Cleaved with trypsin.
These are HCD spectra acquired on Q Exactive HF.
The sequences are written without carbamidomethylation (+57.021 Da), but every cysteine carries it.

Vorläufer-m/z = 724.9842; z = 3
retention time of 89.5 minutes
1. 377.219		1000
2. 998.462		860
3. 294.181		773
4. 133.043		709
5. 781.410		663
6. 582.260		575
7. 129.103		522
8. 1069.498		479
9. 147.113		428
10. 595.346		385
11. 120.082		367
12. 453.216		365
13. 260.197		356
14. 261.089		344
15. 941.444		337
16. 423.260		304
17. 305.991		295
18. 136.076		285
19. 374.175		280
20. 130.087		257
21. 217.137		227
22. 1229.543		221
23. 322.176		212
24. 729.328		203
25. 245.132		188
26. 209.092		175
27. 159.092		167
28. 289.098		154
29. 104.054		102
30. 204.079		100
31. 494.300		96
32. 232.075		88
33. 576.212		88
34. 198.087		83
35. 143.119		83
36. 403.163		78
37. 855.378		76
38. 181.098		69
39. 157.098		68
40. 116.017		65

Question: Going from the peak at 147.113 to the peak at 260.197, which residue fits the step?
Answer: The two peaks differ by 113.084; this matches leucine or isoleucine (L/I), residue mass 113.084.

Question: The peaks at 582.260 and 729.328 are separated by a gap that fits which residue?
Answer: Gap 147.068: phenylalanine (F), residue mass 147.068.

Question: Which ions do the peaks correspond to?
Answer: 147.113 y1 | 260.197 y2 | 423.260 y3 | 494.300 y4 | 595.346 y5 | 781.410 y7 | 941.444 y8 | 998.462 y9 | 1069.498 y10 | 209.092 b2 | 322.176 b3 | 453.216 b4 | 582.260 b5 | 729.328 b6 | 129.103 y1-18 | 130.087 y1-17 | 855.378 b8-18 | 181.098 a2 | 294.181 a3 | 204.079 int(AC-28) | 217.137 int(LM-28) | 232.075 int(AC) | 245.132 int(LM) | 261.089 int(ME) | 289.098 int(GAC) | 374.175 int(LME) | 104.054 M immonium | 120.082 F immonium | 133.043 C(cam) immonium | 136.076 Y immonium

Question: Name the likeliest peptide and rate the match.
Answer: [Gln->pyro-Glu]-QPLMEFSGACAGCGETAYIK (confidence 0.99)

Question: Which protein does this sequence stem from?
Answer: Pyruvate:ferredoxin oxidoreductase (pfo, Q183B6), residues 806 to 825.

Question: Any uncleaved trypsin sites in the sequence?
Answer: It has none.

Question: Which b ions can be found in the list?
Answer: b2, b3, b4, b5 and b6.